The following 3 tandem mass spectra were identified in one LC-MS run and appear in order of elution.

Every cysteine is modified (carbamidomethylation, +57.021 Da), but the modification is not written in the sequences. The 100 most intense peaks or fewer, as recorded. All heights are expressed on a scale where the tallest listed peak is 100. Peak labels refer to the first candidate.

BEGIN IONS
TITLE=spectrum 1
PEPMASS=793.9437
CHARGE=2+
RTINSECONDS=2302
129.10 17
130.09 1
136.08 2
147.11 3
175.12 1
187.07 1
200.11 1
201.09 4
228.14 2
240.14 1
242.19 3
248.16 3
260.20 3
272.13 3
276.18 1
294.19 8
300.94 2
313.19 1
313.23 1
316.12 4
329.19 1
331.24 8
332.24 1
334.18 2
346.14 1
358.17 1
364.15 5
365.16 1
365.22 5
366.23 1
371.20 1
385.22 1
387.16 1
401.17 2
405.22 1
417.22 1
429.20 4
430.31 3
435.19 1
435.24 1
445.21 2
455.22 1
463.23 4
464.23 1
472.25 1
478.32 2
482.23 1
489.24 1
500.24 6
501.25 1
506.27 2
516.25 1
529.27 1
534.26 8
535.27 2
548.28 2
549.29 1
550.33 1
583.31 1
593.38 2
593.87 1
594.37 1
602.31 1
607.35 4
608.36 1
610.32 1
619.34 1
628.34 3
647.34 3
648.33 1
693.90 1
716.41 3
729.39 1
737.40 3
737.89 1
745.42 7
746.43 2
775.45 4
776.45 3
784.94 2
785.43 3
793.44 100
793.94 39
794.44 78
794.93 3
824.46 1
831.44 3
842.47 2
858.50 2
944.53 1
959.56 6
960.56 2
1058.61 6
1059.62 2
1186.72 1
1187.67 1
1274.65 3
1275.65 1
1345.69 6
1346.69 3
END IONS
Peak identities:
175.12 y1
242.19 b2
313.23 b3
385.22 y3-NH3
716.41 y6
737.40 y13++
784.94 parent-H2O++
785.43 parent-NH3++
793.94 parent++
831.44 y7
944.53 y8
1274.65 y11
1275.65 y11 isotope
1345.69 y12
1346.69 y12 isotope
Proposed peptide: IKASENLDSLNQVR, probability 90%
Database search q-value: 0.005

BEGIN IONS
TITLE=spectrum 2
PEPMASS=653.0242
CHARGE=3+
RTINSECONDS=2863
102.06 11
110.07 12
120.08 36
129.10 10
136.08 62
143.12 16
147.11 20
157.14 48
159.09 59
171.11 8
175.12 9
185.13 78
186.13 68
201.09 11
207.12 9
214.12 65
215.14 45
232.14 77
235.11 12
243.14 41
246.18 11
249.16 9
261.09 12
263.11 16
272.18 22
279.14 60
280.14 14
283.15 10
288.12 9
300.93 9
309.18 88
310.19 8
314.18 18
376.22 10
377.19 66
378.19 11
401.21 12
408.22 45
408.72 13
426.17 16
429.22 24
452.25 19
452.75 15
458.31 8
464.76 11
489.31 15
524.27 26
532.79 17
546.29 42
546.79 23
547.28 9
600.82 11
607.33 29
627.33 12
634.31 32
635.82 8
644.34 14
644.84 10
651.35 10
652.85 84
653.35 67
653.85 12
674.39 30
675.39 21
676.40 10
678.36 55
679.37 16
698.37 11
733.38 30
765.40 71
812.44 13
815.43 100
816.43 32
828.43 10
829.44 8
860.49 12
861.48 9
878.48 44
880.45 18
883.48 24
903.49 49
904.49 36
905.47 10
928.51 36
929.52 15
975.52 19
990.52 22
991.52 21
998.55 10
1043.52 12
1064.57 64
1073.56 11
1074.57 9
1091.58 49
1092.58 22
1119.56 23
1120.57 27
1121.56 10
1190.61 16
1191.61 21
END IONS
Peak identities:
102.06 Imm-E
120.08 b2-NH3++
175.12 y1
458.31 y4
674.39 y6
812.44 b7
860.49 y8
883.48 b8
975.52 y9
Proposed peptide: RVIGQEEAVDSVTDAVIR, probability 90%
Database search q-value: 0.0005
Likely co-fragmented peptide: IAESPMWLQTK [z=2] - y1 147.11, b2 185.13, b3 314.18, y3 376.22, b4 401.21, y4 489.31, y5 675.39, y7 903.49, y8 990.52, y9 1119.56, y10 1190.61

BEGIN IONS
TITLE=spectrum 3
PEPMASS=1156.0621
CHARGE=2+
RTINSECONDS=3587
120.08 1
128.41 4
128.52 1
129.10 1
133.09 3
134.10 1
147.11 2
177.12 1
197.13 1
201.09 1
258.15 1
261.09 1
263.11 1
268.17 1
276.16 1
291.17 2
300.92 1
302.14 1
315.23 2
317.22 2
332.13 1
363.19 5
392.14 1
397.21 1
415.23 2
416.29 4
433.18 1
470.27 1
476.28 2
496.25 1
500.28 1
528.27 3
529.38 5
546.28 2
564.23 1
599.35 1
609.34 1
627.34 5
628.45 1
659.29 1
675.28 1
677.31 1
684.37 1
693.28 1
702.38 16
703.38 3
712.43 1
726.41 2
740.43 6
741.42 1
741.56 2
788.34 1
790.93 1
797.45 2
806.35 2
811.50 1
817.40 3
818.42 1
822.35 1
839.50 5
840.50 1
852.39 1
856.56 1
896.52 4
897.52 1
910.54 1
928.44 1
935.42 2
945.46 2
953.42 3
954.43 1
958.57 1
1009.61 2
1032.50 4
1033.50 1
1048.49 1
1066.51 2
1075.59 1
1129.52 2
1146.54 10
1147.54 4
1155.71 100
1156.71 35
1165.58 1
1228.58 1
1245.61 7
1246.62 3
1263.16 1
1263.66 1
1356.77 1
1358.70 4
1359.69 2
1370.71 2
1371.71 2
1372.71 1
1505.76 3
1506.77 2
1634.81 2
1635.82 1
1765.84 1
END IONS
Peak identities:
120.08 Imm-F
129.10 y1-H2O
147.11 y1
197.13 b2-H2O
201.09 AE internal
258.15 y2-H2O
261.09 EM internal
268.17 b3-H2O
276.16 y2
302.14 TAE internal
332.13 AEM internal
363.19 y3
392.14 EMM internal
397.21 b4-H2O
415.23 b4
433.18 TAEM internal
476.28 y4
677.31 b6
684.37 y6-H2O
702.38 y6
703.38 y6 isotope
788.34 b7-H2O
806.35 b7
817.40 y7
928.44 y8-NH3
935.42 b8-H2O
945.46 y8
953.42 b8
954.43 b8 isotope
1032.50 y9
1033.50 y9 isotope
1048.49 b9-H2O
1066.51 b9
1129.52 y10-NH3
1146.54 y10
1147.54 y10 isotope
1165.58 b10
1228.58 y11-NH3
1245.61 y11
1246.62 y11 isotope
1358.70 y12
1359.69 y12 isotope
1505.76 y13
1506.77 y13 isotope
1634.81 y14
1635.82 y14 isotope
1765.84 y15
Proposed peptide: LTAEMMEFLVNSQDPELSEK, probability 99%
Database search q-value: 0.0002

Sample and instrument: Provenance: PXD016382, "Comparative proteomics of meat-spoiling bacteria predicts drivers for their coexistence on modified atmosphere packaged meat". The sample: material: bacterial cells; medium: meat simulation medium; time: exponential growth phase. The digesting enzyme was trypsin. Mass spectrometer: Q Exactive HF-X. Fragmentation method: HCD.